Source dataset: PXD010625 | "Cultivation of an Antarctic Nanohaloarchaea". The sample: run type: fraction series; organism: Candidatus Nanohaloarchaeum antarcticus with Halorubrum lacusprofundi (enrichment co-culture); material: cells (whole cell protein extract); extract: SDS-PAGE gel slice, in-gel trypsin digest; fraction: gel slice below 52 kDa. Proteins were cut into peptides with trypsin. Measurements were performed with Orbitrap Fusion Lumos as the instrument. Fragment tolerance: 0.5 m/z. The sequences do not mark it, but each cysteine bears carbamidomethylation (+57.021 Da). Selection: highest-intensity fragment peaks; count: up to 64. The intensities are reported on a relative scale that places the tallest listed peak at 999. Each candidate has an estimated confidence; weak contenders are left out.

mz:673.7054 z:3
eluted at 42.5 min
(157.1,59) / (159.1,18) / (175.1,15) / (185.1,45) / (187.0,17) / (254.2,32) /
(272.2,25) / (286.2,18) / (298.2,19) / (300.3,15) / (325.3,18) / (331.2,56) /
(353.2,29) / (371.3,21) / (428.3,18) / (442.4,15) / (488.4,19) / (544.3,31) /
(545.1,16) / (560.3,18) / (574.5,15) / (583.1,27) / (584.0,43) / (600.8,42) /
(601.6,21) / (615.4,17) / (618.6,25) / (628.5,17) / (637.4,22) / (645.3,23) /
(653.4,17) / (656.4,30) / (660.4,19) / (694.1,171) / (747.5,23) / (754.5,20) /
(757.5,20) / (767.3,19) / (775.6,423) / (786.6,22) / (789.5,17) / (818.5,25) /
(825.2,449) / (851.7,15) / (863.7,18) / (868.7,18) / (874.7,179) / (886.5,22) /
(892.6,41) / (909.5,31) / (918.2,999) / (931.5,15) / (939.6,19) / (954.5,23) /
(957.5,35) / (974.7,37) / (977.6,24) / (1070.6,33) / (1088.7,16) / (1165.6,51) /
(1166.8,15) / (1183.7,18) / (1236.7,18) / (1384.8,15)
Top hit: ALSVVYWLLANETLDRR, firm
Modified residues: none; Monoisotopic mass: 2018.0949 Da; Mass error: -0.3 ppm; Explained intensity: 71%; Order taken from the database: A1-L2, L9-D15
Fragment ions:
m/z 918.2: y15 2+
m/z 825.2: y13 2+
m/z 775.6: y12 2+
m/z 874.7: y14 2+
m/z 694.1: y11 2+
m/z 331.2: y2
m/z 185.1: b2
m/z 600.8: y10 2+
m/z 957.5: y8-NH3
m/z 1070.6: y9-NH3
m/z 254.2: b3-H2O
m/z 544.3: y9 2+
m/z 353.2: b4-H2O
m/z 272.2: b3
m/z 886.5: y7-NH3
m/z 371.3: b4